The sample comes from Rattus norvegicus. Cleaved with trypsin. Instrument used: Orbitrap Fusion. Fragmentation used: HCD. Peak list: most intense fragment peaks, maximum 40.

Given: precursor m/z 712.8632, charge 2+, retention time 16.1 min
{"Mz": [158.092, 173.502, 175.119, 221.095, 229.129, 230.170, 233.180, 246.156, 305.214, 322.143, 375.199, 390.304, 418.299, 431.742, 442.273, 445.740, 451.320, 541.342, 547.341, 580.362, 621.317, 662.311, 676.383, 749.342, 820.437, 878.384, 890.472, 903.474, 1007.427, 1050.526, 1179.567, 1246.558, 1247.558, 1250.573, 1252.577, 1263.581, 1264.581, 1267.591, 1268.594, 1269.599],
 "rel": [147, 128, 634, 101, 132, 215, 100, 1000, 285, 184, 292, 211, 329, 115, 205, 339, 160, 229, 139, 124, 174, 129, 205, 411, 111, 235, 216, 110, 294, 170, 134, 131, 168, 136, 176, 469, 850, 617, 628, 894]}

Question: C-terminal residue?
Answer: Arginine, R.

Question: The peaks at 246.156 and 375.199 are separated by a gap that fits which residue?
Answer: The match is glutamate (E): gap 129.043, residue mass 129.043.

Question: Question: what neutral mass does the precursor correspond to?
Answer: The m/z less the proton mass (1.00728), all multiplied by 2, is 1423.712 Da.

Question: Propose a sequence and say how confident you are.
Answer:
1. (tmtpro)-IEESGTEEAR | 99%

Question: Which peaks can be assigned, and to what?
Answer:
- 158.092: y1-NH3
- 175.119: y1
- 229.129: y2-NH3
- 246.156: y2
- 305.214: tag ion
- 375.199: y3
- 390.304: a1
- 418.299: b1
- 547.341: b2
- 662.311: y6
- 676.383: b3
- 749.342: y7
- 820.437: b5
- 878.384: y8
- 903.474: b6-H2O
- 1007.427: y9
- 1050.526: b7
- 1179.567: b8